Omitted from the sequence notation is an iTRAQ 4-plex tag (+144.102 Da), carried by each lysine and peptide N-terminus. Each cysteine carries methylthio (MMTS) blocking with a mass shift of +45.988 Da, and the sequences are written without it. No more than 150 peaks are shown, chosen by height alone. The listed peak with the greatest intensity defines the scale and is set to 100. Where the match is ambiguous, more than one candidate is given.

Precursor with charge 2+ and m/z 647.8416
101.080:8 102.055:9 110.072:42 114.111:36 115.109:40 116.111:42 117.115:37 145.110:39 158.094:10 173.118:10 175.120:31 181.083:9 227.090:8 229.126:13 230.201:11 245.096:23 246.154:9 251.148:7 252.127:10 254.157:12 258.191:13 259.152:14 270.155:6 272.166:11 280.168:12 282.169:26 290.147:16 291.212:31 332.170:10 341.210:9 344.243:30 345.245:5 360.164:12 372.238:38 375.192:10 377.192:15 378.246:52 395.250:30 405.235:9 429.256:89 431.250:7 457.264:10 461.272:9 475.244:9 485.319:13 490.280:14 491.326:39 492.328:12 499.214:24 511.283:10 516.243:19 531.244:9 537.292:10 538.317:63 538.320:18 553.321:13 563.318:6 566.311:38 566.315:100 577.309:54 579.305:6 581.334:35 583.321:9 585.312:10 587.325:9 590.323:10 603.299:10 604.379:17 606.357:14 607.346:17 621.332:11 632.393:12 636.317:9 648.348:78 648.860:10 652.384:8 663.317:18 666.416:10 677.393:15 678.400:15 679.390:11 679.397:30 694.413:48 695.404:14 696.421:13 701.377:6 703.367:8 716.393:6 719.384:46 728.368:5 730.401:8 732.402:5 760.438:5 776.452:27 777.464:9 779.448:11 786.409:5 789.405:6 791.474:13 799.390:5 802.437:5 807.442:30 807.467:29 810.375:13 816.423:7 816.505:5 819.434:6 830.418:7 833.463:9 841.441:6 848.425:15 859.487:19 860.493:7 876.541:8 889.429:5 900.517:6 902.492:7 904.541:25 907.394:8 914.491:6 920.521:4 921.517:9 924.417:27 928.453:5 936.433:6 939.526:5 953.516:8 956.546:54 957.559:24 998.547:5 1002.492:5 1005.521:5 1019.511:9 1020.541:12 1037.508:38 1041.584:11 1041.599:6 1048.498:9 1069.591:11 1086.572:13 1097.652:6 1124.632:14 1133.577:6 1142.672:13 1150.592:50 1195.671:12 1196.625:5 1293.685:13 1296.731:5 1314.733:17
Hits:
  IINFFPEDR 0.90
Mods: only the fixed ones
Theoretical neutral mass: 1293.6839 Da
Precursor error: -11.8 ppm
Cleavages seen: 7 of 8
Measured neutral mass: 1293.669 Da
Stretches of unproven order: P6-E7
Fragment ions:
102.06  imm. E
114.11  reporter ion
115.11  reporter ion
116.11  reporter ion
117.12  reporter ion
145.11  tag ion
158.09  y1-NH3
175.12  y1
230.20  a1
258.19  b1
290.15  y2
485.32  b3
499.21  y4-NH3
516.24  y4
632.39  b4
663.32  y5
779.45  b5
810.38  y6
859.49  b6-NH3
860.49  b6-NH3 iso1
907.39  y7-NH3
924.42  y7
1019.51  y8-H2O
1037.51  y8
Probable second peptide in the scan: GGIGHIQLPM(ox)VADLSK (3+, m/z 647.36): b2 259.15, b3 372.24, y2 378.25, b4 429.26, b5 566.32, y4 606.36, y5 677.39

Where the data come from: Sample from Acidithiobacillus ferrooxidans ATCC 53993. Conditions of this sample: strain: ATCC 53993; material: cells; itraq mix: control (114), adapted to 100 mM CdSO4 (115), 60 min shock in 75 mM CdSO4 (116). The proteins underwent trypsin digestion. The spectra were recorded on TripleTOF 5600.